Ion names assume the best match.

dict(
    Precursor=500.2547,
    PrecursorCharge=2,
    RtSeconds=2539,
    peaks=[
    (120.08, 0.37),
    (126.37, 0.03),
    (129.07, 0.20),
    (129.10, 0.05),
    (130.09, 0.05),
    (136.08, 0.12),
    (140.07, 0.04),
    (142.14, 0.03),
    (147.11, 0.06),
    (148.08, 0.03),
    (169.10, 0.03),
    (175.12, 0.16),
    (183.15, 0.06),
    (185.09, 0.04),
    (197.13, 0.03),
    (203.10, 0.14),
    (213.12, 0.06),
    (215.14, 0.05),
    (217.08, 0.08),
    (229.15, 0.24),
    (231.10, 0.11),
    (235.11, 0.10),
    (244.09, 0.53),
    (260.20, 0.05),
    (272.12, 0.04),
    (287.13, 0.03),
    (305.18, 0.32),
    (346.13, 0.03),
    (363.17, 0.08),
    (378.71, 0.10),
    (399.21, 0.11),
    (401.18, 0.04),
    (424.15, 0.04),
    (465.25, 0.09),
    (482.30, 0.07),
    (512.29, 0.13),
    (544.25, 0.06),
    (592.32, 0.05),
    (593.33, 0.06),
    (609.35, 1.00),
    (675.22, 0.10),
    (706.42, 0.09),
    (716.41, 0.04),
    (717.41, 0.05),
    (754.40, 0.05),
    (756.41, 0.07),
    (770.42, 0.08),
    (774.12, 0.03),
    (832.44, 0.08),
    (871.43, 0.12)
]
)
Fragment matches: 175.12 = y1+ +R, 399.21 = y3+ +SH, 512.29 = y4+ +L, 609.35 = y5+ +P, 305.18 = y5++, 756.41 = y6+ +F, 378.71 = y6++, 129.07 = b2+ +GA, 244.09 = b3+ +D, 592.32 = y5-NH3+, 120.08 = imm F
Top candidate: GADFPLSHR (firm, 99%)
Mods: none
Formula: C44H66N14O13
Calculated monoisotopic mass: 998.4934 Da
Error: +1.5 ppm
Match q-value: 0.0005
Protein match: DNA, SC124 (AO090124000044, Q2U771)
Taxon: Aspergillus oryzae
Measured neutral mass: 998.495 Da
Termini: one end was not made by the enzyme
Residues whose order the peaks leave open: G1-A2, S7-H8

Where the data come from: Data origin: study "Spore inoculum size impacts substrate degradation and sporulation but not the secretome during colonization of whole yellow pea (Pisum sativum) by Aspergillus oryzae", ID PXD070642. The study's record names Lathyrus oleraceus and Aspergillus oryzae RIB40. Experimental condition: material: aqueous extract of colonized pea; time: 7 days; medium: whole yellow pea (solid-state fermentation). Proteolytic enzyme: trypsin. The instrument in this experiment was Orbitrap Exploris 480.